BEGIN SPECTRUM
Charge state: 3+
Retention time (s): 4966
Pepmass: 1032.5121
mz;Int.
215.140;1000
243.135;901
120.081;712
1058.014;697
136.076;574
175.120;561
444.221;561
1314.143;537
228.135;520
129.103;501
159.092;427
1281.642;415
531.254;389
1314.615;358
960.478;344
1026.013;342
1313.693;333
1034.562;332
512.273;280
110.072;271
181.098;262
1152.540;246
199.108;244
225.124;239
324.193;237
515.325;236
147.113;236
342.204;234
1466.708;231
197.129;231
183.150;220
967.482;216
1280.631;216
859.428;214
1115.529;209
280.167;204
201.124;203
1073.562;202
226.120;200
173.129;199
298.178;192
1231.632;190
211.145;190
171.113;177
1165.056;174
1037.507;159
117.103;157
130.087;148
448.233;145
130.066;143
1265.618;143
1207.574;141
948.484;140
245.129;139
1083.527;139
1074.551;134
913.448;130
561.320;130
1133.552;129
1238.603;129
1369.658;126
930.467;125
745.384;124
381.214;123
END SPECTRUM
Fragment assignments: 175.120 -> y1; 448.233 -> y3; 561.320 -> y4; 1037.507 -> y8; 1152.540 -> y9; 1280.631 -> y10; 1466.708 -> y11; 1058.014 -> y17^2+; 1115.529 -> y18^2+; 1165.056 -> y19^2+; 243.135 -> b2; 342.204 -> b3; 245.129 -> y2-NH3; 1026.013 -> y17-CH4SO^2+; 1083.527 -> y18-CH4SO^2+; 225.124 -> b2-H2O; 324.193 -> b3-H2O; 215.140 -> a2; 280.167 -> internal PTV-H2O; 298.178 -> internal PTV; 512.273 -> internal PTVVD; 120.081 -> F immonium; 159.092 -> W immonium
Possible peptides: {"EIVQPTVVDPASFM(+15.99)VWKDEAFEIWSR": "90%"}
Mods: oxidation on M14
Formula: C143H211N33O42S
Matched intensity: 43%
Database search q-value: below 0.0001
Neutral mass: 3094.514 Da

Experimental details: Protein digestion was performed with trypsin. Dissociation method: HCD.